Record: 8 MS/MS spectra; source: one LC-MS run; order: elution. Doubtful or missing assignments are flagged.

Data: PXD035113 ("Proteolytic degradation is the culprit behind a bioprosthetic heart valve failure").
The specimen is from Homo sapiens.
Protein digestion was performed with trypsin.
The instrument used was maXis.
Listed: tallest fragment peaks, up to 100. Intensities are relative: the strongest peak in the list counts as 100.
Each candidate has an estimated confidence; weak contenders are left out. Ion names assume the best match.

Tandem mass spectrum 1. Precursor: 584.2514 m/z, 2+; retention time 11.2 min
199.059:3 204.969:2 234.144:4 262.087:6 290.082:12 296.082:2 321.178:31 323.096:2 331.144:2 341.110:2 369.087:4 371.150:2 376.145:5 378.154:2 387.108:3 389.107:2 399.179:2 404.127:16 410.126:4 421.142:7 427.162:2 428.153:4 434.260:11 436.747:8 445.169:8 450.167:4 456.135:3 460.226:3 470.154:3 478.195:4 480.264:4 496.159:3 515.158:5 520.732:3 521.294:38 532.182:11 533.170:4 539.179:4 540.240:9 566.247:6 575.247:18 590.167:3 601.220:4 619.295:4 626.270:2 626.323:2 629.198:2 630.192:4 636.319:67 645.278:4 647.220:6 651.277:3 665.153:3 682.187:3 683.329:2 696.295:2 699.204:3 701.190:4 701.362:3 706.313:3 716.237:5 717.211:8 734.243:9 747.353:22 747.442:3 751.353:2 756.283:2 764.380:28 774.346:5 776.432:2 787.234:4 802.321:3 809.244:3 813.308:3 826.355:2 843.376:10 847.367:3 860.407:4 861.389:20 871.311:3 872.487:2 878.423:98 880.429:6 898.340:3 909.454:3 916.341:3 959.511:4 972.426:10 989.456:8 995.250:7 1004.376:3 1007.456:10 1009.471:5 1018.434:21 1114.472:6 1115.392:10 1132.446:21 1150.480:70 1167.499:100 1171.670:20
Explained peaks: 234.14: y2 +SK; 321.18: y3 +S; 434.26: y4 +I; 521.29: y5 +S; 636.32: y6 +D; 764.38: y7 +Q; 878.42: y8 +N; 1007.46: y9 +E; 290.08: b2 +C[+57.0215]E; 404.13: b3 +N; 532.18: b4 +Q; 647.22: b5 +D; 734.24: b6 +S; 619.30: y6-NH3; 747.35: y7-NH3; 860.41: y8-H2O; 861.39: y8-NH3; 989.46: y9-H2O; 515.16: b4-NH3; 629.20: b5-H2O; 630.19: b5-NH3; 716.24: b6-H2O; 717.21: b6-NH3; 916.34: b8-H2O; 1004.38: b9-NH3; 262.09: a2; 575.25: parent-H2O++; 1167.50: parent; 445.17: NQDS internal
Candidates, best first:
1) C[+57.0215]ENQDSISSK - 99%

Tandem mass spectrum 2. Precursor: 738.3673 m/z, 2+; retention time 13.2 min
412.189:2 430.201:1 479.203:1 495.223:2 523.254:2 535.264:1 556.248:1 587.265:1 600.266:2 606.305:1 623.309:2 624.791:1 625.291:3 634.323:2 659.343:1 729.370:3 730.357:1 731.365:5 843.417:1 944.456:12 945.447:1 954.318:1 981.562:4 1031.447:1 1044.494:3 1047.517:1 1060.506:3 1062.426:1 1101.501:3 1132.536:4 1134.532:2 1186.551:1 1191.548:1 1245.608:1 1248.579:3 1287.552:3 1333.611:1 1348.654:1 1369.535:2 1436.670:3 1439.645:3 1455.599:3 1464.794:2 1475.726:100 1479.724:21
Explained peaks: 1101.50: y9; 1248.58: y10 +F; 624.79: y10++; 634.32: b6; 729.37: parent-H2O++
Candidates, best first:
1) KVFSGDGK[+57.0215]DFYR - 20%
2) KVFSGDGKD[+57.0215]FYR - 10%

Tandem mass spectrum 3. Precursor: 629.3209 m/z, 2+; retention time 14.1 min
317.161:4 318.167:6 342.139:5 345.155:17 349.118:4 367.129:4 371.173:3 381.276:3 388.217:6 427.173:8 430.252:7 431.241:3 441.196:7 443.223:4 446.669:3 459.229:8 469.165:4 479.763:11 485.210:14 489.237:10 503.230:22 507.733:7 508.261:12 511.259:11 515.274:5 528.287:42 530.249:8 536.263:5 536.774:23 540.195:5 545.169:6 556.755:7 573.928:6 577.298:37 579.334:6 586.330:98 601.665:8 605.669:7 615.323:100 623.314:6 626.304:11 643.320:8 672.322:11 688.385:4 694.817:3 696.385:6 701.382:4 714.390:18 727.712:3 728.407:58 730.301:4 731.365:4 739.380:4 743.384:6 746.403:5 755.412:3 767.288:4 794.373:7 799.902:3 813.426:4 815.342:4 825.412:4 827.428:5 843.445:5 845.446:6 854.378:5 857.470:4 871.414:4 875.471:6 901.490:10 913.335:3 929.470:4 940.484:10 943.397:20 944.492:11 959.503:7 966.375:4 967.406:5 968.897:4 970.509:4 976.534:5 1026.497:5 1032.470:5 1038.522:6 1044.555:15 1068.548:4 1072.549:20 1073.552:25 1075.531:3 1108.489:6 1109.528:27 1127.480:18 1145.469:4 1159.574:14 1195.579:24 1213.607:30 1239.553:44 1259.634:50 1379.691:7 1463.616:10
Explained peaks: 431.24: y3 +QQR; 528.29: y4 +P; 615.32: y5 +S; 728.41: y6 +I; 875.47: y7 +F; 479.76: y8++ +T[-18.0106]; 1072.55: y9 +N; 536.77: y9++; 643.32: b6; 511.26: y4-NH3; 857.47: y7-H2O; 940.48: y8-H2O; 626.30: b6-NH3; 345.16: NT[-18.0106]F internal; 1073.55: y9 M+1
Candidates, best first:
1) NANT[-18.0106]FISPQQR - 80%

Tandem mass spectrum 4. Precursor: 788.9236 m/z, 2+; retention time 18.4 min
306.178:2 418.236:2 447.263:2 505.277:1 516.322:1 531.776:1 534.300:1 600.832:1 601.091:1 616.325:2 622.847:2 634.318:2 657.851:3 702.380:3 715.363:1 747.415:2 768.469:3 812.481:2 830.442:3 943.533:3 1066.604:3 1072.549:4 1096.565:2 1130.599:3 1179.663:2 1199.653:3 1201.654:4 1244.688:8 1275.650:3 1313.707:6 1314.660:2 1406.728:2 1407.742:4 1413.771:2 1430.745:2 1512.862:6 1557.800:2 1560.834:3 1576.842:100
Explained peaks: 418.24: y4; 702.38: y7 +NAV; 830.44: y8 +Q; 943.53: y9 +I; 1072.55: y10 +E; 600.83: y11++ +K; 657.85: y12++ +N; 1413.77: y13 +V; 505.28: b4; 634.32: b5 +E; 747.42: b6 +I; 1430.75: b13; 1576.84: parent
Candidates, best first:
1) YVNKEIQNAVN[+0.9840]GVK - 70%
2) YVNKEIQN[+0.9840]AVNGVK - 10%

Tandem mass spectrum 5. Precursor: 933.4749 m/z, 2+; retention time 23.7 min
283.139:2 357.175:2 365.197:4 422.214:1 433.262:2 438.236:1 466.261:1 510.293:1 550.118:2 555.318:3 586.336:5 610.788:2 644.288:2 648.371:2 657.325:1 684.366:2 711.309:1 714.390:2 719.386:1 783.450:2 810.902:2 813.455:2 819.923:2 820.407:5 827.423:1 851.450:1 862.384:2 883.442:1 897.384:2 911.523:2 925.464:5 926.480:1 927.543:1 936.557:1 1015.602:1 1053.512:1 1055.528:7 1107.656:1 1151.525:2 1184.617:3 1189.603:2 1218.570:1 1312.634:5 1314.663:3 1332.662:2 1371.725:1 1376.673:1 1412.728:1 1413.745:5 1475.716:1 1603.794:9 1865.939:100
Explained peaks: 1218.57: y9; 819.92: y13++; 365.20: b3 +INH; 422.21: b4 +G; 648.37: b6 +IL; 926.48: b8 +YD; 1055.53: b9 +E; 1312.63: b11 +EK; 1475.72: b12 +Y; 1603.79: b13 +K; 657.33: y10-H2O++; 810.90: y13-H2O++; 1865.94: parent
Candidates, best first:
1) INHGILYDEEKYKPF - 99%

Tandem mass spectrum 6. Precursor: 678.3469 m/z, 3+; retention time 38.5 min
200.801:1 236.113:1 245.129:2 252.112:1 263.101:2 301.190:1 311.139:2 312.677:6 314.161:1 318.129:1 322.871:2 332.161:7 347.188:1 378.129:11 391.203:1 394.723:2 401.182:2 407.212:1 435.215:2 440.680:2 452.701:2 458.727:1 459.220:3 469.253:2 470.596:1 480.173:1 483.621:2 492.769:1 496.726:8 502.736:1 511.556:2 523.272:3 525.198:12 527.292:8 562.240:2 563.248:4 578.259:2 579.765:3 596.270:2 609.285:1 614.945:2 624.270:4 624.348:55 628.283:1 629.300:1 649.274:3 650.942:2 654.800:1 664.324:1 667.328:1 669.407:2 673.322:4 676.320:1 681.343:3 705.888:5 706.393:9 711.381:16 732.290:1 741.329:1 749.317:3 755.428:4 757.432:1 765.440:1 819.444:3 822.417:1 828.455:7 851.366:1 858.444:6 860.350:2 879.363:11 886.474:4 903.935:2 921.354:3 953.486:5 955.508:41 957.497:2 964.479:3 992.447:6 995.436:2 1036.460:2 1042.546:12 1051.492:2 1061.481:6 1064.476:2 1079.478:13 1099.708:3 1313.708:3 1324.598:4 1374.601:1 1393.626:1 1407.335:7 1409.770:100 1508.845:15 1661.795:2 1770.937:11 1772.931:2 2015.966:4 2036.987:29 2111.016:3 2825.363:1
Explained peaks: no ion series assigned
Candidates, best first: unknown

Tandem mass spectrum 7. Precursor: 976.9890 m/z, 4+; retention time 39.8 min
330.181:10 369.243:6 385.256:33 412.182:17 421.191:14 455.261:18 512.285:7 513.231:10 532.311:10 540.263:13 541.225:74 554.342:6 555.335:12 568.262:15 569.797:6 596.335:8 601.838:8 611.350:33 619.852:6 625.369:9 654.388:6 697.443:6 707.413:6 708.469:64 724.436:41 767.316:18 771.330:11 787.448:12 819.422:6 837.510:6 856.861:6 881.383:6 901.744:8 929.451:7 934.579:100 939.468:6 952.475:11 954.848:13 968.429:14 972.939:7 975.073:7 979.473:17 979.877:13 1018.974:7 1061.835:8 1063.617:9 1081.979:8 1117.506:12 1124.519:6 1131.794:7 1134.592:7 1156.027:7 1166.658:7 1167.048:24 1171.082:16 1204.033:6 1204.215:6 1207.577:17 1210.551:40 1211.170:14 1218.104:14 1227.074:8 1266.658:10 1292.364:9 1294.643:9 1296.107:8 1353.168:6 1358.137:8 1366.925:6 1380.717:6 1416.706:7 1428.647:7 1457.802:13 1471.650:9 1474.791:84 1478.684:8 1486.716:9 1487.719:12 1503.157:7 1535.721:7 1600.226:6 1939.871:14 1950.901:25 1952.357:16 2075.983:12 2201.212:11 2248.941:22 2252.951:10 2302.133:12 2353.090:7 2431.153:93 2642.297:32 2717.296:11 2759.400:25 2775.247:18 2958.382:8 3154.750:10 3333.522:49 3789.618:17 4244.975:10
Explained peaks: no ion series assigned
Candidates, best first: no reliable match

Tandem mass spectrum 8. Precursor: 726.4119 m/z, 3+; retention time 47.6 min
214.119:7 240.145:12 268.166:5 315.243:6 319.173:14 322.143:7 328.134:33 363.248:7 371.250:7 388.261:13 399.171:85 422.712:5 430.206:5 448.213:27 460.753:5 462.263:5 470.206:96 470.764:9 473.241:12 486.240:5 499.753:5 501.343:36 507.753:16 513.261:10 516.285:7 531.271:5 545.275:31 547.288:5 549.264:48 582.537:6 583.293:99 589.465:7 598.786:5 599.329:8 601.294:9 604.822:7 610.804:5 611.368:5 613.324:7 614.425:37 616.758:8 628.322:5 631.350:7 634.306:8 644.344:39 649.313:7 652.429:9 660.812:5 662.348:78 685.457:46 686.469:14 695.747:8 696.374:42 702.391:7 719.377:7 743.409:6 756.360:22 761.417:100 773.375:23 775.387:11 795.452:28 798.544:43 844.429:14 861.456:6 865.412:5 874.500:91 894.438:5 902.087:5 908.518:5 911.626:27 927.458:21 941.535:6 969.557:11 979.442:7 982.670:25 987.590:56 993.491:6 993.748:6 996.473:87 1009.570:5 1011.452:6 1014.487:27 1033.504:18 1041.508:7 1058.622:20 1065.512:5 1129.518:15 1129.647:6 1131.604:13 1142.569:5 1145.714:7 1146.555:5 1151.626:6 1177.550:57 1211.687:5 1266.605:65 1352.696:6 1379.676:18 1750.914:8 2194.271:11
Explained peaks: 388.26: y3 +QLK; 501.34: y4 +L; 614.43: y5 +L; 685.46: y6 +A; 798.54: y7 +L; 911.63: y8 +L; 982.67: y9 +A; 1145.71: y10 +Y; 268.17: b2 +[+26.0157]-QL; 545.28: b4 +YN; 644.34: b5 +V; 773.38: b6 +E; 844.43: b7 +A; 1266.61: b11; 1379.68: b12 +L; 756.36: b6-NH3; 927.46: b8-H2O; 1014.49: b9-H2O; 1177.55: b10-H2O; 322.14: SYA internal
Candidates, best first:
1) [+26.0157]-QLYNVEATSYALLALLQLK - 85%